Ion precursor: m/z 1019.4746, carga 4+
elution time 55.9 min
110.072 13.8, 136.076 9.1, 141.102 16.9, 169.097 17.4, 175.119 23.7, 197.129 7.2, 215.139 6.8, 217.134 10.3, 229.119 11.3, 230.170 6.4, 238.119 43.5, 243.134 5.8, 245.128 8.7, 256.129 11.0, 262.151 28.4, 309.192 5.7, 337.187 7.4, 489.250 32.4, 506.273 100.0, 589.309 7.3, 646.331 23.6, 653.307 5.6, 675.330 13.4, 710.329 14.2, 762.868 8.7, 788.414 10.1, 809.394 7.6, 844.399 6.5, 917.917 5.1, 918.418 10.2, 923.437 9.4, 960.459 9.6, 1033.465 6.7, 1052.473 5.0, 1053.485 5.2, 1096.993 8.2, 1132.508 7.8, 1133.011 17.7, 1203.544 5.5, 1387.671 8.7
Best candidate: (+229.16)-GSDWLGDQDAIHYM(+15.99)TEQAPASVVELENYGM(+15.99)PFSR
Confidence in the match: highly likely, 90%
Mods: a TMT 6/10/11-plex tag on the N-terminus, oxidation on M14 and oxidation on M30; Chemical formula: C175[13C]4H265N44[15N]O60S2; Intensity explained: 95%; Bond coverage: 16 of 33; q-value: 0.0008; Organism: Mus musculus; Neutral mass: 4073.869 Da
Labelled peaks:
| m/z | ion |
|---|---|
| 506.273 | y4 |
| 238.119 | internal PAS-H2O |
| 489.250 | b3 |
| 262.151 | y2 |
| 175.119 | y1 |
| 646.331 | y6-CH4SO |
| 1133.011 | b18^2 iso1 |
| 169.097 | internal AP |
| 141.102 | internal AP-CO |
| 710.329 | y6 |
| 110.072 | immonium H |
| 675.330 | b4 |
| 229.119 | internal VE |
| 256.129 | internal PAS |
| 217.134 | internal PF-CO |
| 918.418 | b14^2 iso1 |
| 788.414 | b5 |
| 960.459 | b7 |
| 923.437 | y8-CH4SO |
| 136.076 | immonium Y |
| 1387.671 | b11 |
| 762.868 | b12^2 |
| 245.128 | internal PF |
| 1096.993 | b17^2 |
| 1132.508 | b18^2 |
| 809.394 | y7-CH4SO |
| 589.309 | y5-CH4SO |
| 215.139 | internal EL-CO |
| 844.399 | b13^2 |
| 230.170 | tag ion |
| 243.134 | internal EL |
| 653.307 | y5 |
| 1203.544 | b9 |
| 1053.485 | y9-CH4SO iso1 |
| 917.917 | b14^2 |
| 1052.473 | y9-CH4SO |

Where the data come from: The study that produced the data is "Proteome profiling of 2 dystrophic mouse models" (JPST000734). The material is from Mus musculus. Sample conditions: strain: C57BL/6 background; material: tibialis anterior muscle; health: mixed: healthy and Duchenne muscular dystrophy models; multiplexed genotypes: wild type, mdx, mdx52 (3 mice each); fraction: IEF fraction 13. The enzyme used for digestion was trypsin. Fragmentation: HCD; instrument: Q Exactive.